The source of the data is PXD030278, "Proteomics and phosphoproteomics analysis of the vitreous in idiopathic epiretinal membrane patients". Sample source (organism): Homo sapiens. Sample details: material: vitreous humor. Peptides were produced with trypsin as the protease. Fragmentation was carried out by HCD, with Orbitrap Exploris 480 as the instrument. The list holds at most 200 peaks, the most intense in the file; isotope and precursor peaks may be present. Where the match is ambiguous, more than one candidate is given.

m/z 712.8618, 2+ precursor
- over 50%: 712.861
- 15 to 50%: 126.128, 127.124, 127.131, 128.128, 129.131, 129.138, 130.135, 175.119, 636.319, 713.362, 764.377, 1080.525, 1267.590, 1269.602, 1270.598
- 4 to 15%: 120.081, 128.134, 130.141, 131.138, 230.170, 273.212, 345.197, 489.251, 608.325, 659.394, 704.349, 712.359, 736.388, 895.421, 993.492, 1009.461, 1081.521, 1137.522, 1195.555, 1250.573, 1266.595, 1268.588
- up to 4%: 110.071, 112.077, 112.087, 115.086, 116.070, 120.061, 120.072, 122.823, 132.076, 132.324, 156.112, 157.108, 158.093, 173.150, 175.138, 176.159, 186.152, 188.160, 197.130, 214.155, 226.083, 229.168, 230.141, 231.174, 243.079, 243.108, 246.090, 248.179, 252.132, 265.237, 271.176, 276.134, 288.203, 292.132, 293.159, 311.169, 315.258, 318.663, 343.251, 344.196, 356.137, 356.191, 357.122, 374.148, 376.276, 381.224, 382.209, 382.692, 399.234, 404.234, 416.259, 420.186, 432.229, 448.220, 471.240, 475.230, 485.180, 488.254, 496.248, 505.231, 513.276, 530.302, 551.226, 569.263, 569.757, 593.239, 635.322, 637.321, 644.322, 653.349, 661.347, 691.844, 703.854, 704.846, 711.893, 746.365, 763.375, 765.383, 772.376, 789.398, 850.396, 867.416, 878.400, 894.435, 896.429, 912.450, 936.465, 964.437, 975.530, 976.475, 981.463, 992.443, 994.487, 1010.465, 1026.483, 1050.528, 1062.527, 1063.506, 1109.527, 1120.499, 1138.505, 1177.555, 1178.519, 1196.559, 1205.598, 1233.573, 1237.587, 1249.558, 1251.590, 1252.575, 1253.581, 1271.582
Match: [TMT6plex]-DSGFQMNQLR (99%)
Precursor error: +0.7 ppm
Matched intensity: 72%
Backbone bonds with an ion: 9 of 9
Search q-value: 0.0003
Species: Homo sapiens
Neutral mass: 1423.709 Da
Order taken from the database: none
Annotated peaks: 712.86 precursor 2+ | 1080.53 y9 | 764.38 b5 | 126.13 reporter ion | 127.12 reporter ion | 713.36 precursor 2+ 13C | 129.14 reporter ion | 175.12 y1 | 128.13 reporter ion | 129.13 reporter ion | 127.13 reporter ion | 636.32 b4 | 130.14 reporter ion | 131.14 reporter ion | 230.17 whole tag | 128.13 reporter ion | 130.14 reporter ion | 1009.46 b7 | 345.20 b1 | 895.42 b6 | 489.25 b3 | 1137.52 b8 | 608.33 a4 | 993.49 y8 | 120.08 imm F | 704.35 precursor-NH3 2+ | 1081.52 y9 13C | 158.09 y1-NH3 | 765.38 b5 13C | 703.85 precursor-H2O 2+ | 404.23 a2 | 936.47 y7 | 661.35 y5 | 513.28 y4-NH3 | 416.26 y3 | 288.20 y2 | 789.40 y6 | 432.23 b2 | 981.46 a7 | 243.11 NQ internal | 271.18 y2-NH3 | 530.30 y4 | 1109.53 a8 | 112.09 imm R-NH3 | 1010.47 b7 13C | 399.23 y3-NH3 | 1063.51 y9-NH3 | 374.15 QMN internal | 246.09 MN internal | 276.13 FQ internal | 637.32 b4 13C | 772.38 y6-NH3 | 994.49 y8 13C | 420.19 SGFQ internal | 704.85 precursor-NH3 2+ 13C | 1233.57 b9-NH3 | 1120.50 b8-NH3 | 644.32 y5-NH3 | 746.37 b5-H2O | 896.43 b6 13C | 471.24 b3-H2O | 356.19 NQL internal | 157.11 y1-H2O | 231.17 whole tag 13C | 976.48 y8-NH3